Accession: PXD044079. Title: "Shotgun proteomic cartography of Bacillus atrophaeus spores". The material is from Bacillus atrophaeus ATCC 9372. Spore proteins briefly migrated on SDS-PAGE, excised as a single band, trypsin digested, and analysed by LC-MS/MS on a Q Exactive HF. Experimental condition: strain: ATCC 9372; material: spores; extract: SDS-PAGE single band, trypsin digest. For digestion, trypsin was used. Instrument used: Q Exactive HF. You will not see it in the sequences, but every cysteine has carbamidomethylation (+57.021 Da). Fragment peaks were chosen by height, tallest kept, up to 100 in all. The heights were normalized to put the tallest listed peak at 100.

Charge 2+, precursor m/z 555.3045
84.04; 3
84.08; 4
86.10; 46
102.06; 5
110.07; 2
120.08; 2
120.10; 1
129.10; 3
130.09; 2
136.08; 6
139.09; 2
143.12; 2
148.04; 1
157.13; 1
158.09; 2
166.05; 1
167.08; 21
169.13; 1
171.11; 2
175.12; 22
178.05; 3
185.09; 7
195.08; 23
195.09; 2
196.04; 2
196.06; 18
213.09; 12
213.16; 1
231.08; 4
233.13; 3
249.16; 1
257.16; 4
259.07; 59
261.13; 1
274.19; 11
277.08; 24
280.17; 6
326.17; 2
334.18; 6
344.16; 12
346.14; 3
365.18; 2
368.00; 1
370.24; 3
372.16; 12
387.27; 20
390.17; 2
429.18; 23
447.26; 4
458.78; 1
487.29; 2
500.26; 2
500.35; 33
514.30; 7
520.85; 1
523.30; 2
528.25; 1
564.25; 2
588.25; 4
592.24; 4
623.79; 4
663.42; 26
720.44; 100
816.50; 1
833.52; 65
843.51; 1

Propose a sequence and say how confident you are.
EM[Oxidation]IGYLLVR (secure, 99%)

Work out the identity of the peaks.
720.44 -> y6, 833.52 -> y7, 259.07 -> b2-H2O, 86.10 -> immonium L/I, 500.35 -> y4, 663.42 -> y5, 277.08 -> b2, 429.18 -> b4-H2O, 175.12 -> y1, 387.27 -> y3, 372.16 -> b3-H2O, 213.09 -> b2-CH4SO, 274.19 -> y2, 334.18 -> int IGY, 136.08 -> immonium Y, 102.06 -> a1, 592.24 -> b5-H2O, 447.26 -> int IGYL, 257.16 -> y2-NH3, 84.04 -> immonium E-H2O, 233.13 -> int M[Oxidation]I-CO, 370.24 -> y3-NH3, 171.11 -> int IG, 143.12 -> int IG-CO, 326.17 -> b3-CH4SO, 390.17 -> b3, 158.09 -> y1-NH3, 816.50 -> y7-NH3, 261.13 -> int M[Oxidation]I, 213.16 -> int LV

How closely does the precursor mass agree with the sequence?
Error in ppm: -0.6 (calculated m/z 555.3048).

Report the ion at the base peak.
mz=720.44; ion=y6; description=the last 6 residues (GYLLVR), charge 1+

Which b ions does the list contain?
b2 and b3.

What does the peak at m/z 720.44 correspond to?
m/z 720.44 is identified as y6, representing the last 6 residues (GYLLVR), charge 1+.